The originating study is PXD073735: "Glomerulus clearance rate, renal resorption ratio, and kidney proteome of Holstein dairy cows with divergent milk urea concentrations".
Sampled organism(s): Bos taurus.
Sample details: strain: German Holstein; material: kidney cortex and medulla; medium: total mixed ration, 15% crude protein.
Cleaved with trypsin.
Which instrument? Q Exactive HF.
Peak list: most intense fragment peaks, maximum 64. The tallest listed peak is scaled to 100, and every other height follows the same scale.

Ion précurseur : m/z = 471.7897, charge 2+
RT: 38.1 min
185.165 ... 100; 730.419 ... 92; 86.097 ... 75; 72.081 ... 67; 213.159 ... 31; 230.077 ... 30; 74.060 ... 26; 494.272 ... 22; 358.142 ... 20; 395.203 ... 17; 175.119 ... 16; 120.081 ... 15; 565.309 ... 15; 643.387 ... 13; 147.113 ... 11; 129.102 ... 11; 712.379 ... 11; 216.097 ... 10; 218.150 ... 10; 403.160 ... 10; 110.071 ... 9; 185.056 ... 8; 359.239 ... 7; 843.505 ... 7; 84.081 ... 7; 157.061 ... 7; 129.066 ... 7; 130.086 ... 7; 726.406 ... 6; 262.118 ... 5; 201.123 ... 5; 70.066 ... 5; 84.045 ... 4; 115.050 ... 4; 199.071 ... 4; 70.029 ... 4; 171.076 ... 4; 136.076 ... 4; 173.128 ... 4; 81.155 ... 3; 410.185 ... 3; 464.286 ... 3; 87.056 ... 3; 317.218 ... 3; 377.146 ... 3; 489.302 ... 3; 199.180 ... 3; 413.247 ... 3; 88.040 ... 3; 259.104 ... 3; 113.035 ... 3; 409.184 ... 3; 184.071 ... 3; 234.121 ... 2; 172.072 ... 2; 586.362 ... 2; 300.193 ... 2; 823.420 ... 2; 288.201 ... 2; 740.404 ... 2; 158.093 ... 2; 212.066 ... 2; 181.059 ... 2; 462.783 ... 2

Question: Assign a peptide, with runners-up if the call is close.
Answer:
1. VLSGNLALR - very high

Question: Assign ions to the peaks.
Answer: imm. V at 72.081 | imm. L/I at 86.097 | imm. N at 87.056 | y1-NH3 at 158.093 | internal-GN at 172.072 | internal-LS-CO at 173.128 | y1 at 175.119 | a2 at 185.165 | internal-LS at 201.123 | b2 at 213.159 | internal-SGN at 259.104 | y2 at 288.201 | b3 at 300.193 | y3 at 359.239 | y8-H2O++ at 413.247 | precursor-H2O++ at 462.783 | y5 at 586.362 | y6 at 643.387 | y7 at 730.419 | y8 at 843.505

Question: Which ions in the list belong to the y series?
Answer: y1, y2, y3, y5, y6, y7 and y8.

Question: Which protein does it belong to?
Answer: Transmembrane protein 177 (TMEM177, E1BDP4), residues 253 to 261.